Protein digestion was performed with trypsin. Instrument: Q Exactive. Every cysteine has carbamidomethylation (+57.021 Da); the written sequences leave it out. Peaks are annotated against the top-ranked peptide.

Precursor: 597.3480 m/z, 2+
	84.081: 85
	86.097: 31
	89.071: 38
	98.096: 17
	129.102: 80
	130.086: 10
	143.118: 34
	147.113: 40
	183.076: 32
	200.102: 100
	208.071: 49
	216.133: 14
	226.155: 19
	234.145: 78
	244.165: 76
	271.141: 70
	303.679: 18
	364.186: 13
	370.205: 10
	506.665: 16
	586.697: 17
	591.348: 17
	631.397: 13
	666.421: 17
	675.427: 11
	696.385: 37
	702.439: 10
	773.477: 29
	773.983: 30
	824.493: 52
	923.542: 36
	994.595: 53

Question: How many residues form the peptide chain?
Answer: 11 residues in total.

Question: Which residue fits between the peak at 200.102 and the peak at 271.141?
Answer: The two peaks differ by 71.039; this matches alanine (A), residue mass 71.037.

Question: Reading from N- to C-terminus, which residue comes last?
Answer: Lysine (K)

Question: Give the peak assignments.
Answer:
- 147.113: y1 +K
- 234.145: y2 +S
- 696.385: y6
- 824.493: y7 +K
- 923.542: y8 +V
- 994.595: y9 +A
- 200.102: b2 +AQ
- 271.141: b3 +A
- 370.205: b4 +V
- 129.102: y1-H2O
- 130.086: y1-NH3
- 216.133: y2-H2O
- 591.348: y5-H2O
- 183.076: b2-NH3
- 364.186: int(SYL)
- 84.081: immonium K-NH3
- 86.097: immonium L/I

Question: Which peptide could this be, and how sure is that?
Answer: AQAVKSYLVSK
ID confidence: 99%

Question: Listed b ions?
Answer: b2, b3 and b4.

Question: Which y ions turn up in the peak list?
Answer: y1, y2, y6, y7, y8 and y9.

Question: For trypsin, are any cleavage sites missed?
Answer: 1; cleavage was missed after K5.

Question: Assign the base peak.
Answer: That peak, m/z 200.102, is b2: the first 2 residues (AQ), charge 1+.